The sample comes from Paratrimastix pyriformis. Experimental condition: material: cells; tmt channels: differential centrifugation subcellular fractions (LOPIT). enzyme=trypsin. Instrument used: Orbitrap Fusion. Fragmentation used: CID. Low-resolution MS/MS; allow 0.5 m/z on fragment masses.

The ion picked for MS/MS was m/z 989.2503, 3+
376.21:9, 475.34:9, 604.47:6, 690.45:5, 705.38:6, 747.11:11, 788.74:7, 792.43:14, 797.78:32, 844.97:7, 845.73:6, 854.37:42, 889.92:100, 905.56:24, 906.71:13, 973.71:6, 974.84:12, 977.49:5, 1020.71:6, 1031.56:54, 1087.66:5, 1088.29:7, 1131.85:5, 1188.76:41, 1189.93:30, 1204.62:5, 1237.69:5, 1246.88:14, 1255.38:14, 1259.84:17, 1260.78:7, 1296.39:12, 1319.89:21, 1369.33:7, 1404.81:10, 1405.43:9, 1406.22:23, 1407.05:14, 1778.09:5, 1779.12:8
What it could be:
#1 [TMT6plex]-VETGILRPGQVITIAPAN[Deamidated]LSTEVK[TMT6plex] (99%)
Theoretical neutral mass: 2964.7265 Da
Precursor mass error: +0.9 ppm
Matched intensity: 73%
Labelled peaks:
376.21 y1
475.34 y2
604.47 y3
690.45 b11(2+)
705.38 y4
747.11 b12(2+)
788.74 b13-H2O(2+)
792.43 y5
797.78 b13(2+)
844.97 b14-H2O(2+)
854.37 b14(2+)
889.92 b15(2+)
905.56 y6
906.71 y6 iso1
973.71 b17(2+)
1020.71 y7
1031.56 b18(2+)
1087.66 b19(2+)
1188.76 y9
1189.93 y9 iso1
1204.62 y21(2+)
1259.84 y10
1260.78 y10 iso1
1778.09 b15